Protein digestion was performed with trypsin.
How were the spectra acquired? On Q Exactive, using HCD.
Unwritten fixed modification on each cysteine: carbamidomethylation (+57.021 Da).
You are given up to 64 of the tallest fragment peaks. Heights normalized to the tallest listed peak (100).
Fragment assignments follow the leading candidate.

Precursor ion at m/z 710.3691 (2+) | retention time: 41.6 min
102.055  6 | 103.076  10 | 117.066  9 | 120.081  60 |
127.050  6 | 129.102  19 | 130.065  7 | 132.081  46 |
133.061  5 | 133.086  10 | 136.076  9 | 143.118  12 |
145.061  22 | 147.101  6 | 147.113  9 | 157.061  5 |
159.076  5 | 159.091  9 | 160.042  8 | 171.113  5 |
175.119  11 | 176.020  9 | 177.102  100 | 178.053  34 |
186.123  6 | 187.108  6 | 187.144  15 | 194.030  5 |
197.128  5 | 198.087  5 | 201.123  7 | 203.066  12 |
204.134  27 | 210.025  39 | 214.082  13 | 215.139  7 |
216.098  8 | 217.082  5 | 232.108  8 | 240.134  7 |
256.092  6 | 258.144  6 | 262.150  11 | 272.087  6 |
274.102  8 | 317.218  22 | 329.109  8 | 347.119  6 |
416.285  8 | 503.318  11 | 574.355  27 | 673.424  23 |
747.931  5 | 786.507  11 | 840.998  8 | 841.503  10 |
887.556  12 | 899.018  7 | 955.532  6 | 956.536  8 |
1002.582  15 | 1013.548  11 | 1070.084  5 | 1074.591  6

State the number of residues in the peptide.
15 residues.

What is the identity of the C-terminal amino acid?
Lysine (K).

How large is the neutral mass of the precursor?
Computed: 1418.724 Da. Method: (m/z − 1.00728) × 2.

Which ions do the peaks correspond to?
m/z 147.113: y1+ +K
m/z 204.134: y2+ +G
m/z 317.218: y3+ +L
m/z 416.285: y4+ +V
m/z 503.318: y5+ +S
m/z 574.355: y6+ +A
m/z 673.424: y7+ +V
m/z 786.507: y8+ +L
m/z 887.556: y9+ +T
m/z 1002.582: y10+ +D
m/z 145.061: b2+ +GS
m/z 347.119: b4+ +SD
m/z 129.102: y1-H2O+
m/z 186.123: y2-H2O+
m/z 187.108: y2-NH3+
m/z 127.050: b2-H2O+
m/z 214.082: b3-H2O+
m/z 329.109: b4-H2O+
m/z 117.066: a2+
m/z 240.134: internal VAS-H2O
m/z 256.092: internal SDA-H2O
m/z 258.144: internal VAS
m/z 274.102: internal SDA

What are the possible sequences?
GSSDADTLVASVLGK [secure]

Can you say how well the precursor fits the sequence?
That is an error of -1.2 ppm, since the calculated m/z is 710.3699.

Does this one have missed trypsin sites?
None were missed.

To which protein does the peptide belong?
Uncharacterized protein (BOX15_Mlig006807g1, A0A267F6A2), residues 65 to 79; it is shared, with other genes numbering 2.

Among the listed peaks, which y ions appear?
y1, y2, y3, y4, y5, y6, y7, y8, y9 and y10.